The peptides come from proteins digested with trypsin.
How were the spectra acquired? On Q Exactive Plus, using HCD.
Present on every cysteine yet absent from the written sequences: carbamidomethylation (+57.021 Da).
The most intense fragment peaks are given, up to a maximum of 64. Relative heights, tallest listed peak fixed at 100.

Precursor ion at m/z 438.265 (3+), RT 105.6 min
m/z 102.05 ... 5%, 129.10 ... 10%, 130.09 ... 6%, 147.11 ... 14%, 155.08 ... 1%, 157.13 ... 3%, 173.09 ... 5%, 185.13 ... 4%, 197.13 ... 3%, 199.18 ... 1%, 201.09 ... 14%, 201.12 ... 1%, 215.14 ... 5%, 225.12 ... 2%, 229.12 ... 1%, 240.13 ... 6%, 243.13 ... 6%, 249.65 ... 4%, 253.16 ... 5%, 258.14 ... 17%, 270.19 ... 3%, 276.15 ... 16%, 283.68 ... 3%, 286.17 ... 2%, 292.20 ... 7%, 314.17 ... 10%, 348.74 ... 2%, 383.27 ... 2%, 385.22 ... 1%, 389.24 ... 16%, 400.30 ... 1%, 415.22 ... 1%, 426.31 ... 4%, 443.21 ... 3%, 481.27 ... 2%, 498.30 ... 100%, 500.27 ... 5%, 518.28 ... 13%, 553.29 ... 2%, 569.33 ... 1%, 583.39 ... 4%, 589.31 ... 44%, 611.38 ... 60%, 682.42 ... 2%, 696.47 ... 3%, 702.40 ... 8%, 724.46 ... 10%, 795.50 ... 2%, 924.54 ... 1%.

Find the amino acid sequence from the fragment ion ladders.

The precursor appears at m/z 438.265 with charge 3+; its neutral mass is 1311.773 Da.

From a start of water plus a proton (19.018), the y ions read from the C-terminal end:
y1 147.11: +128.09 = K
y2 276.15: +129.04 = E
y3 389.24: +113.09 = L/I
y4 518.28: +129.04 = E
y5 589.31: +71.03 = A
y6 702.40: +113.09 = L/I
From the last y ion to the whole peptide (MH+): 610.38 = a gap, left open

In the b series, reading runs from the N-terminus and begins at a proton (1.007):
b2 270.19: +269.18 = a gap, perhaps L/I + R
b3 383.27: +113.08 = L/I
b4 498.30: +115.03 = D
b5 611.38: +113.08 = L/I
b6 724.46: +113.08 = L/I
b7 795.50: +71.04 = A
b8 924.54: +129.04 = E
End of the b ladder to MH+ - H2O: 370.23 = a gap, left open

These steps get as far as <269.18>LDLLAELEK, leaving the gaps open. Leu and Ile weigh the same, so both are written L.

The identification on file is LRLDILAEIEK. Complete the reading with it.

The gap of 269.18 is LR, calculated 269.185.
Peptide mass: 1311.776 Da (calculated).

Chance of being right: 0.99
Peak assignments: imm(E) at 102.05 | y1-H2O at 129.10 | y1-NH3 at 130.09 | y1 at 147.11 | int(LA-CO) at 157.13 | int(AE-CO) at 173.09 | int(LA) at 185.13 | int(AE) at 201.09 | int(LD-CO) at 201.12 | int(EI-CO) at 215.14 | int(EI-H2O) at 225.12 | int(LD) at 229.12 | int(EI) at 243.13 | b4^2+ at 249.65 | b2-NH3 at 253.16 | y2-H2O at 258.14 | b2 at 270.19 | y2 at 276.15 | int(LAE) at 314.17 | b3 at 383.27 | int(RLD) at 385.22 | y3 at 389.24 | int(AEIE) at 443.21 | b4-NH3 at 481.27 | b4 at 498.30 | y4-H2O at 500.27 | y4 at 518.28 | a5 at 583.39 | y5 at 589.31 | b5 at 611.38 | a6 at 696.47 | y6 at 702.40 | b6 at 724.46 | b7 at 795.50 | b8 at 924.54